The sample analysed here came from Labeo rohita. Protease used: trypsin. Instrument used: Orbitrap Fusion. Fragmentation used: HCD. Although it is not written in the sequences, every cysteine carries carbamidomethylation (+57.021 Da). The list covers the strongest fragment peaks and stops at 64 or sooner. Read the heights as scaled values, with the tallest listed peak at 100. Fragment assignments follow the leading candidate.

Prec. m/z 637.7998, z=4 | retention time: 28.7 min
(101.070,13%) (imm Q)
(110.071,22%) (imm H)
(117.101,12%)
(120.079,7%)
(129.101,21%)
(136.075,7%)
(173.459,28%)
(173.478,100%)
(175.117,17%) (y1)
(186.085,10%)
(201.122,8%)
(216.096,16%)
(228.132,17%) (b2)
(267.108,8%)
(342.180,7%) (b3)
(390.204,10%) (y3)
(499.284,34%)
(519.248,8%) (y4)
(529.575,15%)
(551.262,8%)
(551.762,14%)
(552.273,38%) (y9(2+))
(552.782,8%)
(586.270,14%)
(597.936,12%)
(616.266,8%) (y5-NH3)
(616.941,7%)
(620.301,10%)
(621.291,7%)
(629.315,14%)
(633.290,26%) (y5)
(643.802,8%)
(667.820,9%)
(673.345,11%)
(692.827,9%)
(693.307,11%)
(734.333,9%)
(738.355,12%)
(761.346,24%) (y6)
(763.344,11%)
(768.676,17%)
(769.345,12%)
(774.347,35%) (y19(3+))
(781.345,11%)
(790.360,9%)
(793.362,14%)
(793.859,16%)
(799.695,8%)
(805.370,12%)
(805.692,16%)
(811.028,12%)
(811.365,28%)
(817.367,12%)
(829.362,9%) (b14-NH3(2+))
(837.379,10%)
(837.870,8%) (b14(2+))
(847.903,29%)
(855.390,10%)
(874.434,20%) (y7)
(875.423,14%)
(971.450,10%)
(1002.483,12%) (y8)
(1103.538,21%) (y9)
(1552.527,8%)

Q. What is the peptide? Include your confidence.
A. VQNEHSQLQDEHTQLQNEQSR (confidence 0.99)

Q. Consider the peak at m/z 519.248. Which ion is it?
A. m/z 519.248, ion y4, the last 4 residues (EQSR), charge 1+.

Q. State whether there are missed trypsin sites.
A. The peptide contains none.

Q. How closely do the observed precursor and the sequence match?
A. The deviation from the calculated m/z of 637.7997 is +0.1 ppm.